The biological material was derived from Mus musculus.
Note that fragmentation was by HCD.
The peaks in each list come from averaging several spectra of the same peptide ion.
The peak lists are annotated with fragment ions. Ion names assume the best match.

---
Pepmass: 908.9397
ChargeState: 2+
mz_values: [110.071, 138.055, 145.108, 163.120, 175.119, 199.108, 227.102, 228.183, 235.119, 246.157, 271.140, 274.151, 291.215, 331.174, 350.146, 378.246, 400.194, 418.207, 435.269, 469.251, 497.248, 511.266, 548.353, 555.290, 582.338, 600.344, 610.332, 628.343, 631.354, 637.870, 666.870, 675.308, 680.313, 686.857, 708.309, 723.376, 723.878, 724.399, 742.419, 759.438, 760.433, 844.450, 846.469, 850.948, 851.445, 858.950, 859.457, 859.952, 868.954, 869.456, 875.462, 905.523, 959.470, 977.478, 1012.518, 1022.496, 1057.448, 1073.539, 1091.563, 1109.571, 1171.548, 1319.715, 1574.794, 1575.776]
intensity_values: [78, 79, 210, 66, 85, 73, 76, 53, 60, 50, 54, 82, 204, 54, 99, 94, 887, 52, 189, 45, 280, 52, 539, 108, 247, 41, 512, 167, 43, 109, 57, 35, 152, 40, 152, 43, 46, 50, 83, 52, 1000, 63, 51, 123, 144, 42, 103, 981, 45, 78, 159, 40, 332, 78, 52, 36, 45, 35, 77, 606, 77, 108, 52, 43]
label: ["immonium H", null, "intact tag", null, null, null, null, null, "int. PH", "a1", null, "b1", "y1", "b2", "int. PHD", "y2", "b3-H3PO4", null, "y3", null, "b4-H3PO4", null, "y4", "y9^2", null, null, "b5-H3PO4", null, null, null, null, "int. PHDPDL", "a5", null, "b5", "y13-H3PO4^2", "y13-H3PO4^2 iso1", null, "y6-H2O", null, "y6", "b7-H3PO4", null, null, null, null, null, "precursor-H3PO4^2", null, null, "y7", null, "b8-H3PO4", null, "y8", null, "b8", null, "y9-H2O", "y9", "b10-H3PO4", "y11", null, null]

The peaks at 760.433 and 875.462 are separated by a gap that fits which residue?
Observed 115.029, residue mass 115.027, matched to aspartate (D).

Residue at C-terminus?
Lysine, i.e. K.

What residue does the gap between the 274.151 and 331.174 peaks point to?
The interval measures 57.023 and matches glycine (G), residue mass 57.021.

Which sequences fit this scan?
[+144.1021]-EGS[+79.9663]PIPHDPDLGSK[+144.1021]
Reliability: confident, 99%
Next best: none

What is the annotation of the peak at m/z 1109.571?
That peak, m/z 1109.571, is y9: the last 9 residues (PHDPDLGSK), charge 1+.

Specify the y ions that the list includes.
y1, y2, y3, y4, y6, y7, y8, y9 and y11.

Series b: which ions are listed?
b1, b2, b5 and b8.

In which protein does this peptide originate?
Forkhead box protein K1 (Foxk1, P42128), residues 429 to 442.